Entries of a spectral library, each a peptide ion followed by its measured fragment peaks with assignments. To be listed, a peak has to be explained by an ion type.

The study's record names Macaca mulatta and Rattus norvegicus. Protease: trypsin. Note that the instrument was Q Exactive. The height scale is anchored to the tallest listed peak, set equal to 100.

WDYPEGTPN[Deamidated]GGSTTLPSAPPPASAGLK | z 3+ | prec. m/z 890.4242
185.092 6 internal-PS
211.144 2 internal-LP
227.103 4 internal-PE
238.118 16 internal-GTP-18
256.128 7 internal-GTP
302.112 14 b2
327.128 3 internal-PN[Deamidated]GG
353.181 3 internal-PSAP
363.202 3 internal-APPP
370.718 8 y8^2
414.161 3 internal-PN[Deamidated]GGS
419.244 26 y9^2
450.231 2 internal-PSAPP
465.175 6 b3
475.286 2 y5
521.271 3 internal-PPPASA
546.805 6 y12^2
643.376 11 y7
691.269 2 b5
740.429 27 y8
748.299 2 b6
819.469 4 y9-18
821.347 3 a7
831.323 6 b7-18
837.480 100 y9
849.337 13 b7
908.522 10 y10
995.549 8 y11
1092.602 65 y12
1446.576 6 b14-18
1464.595 3 b14
1559.655 3 b15-18
1577.663 4 b15
Probability: 90%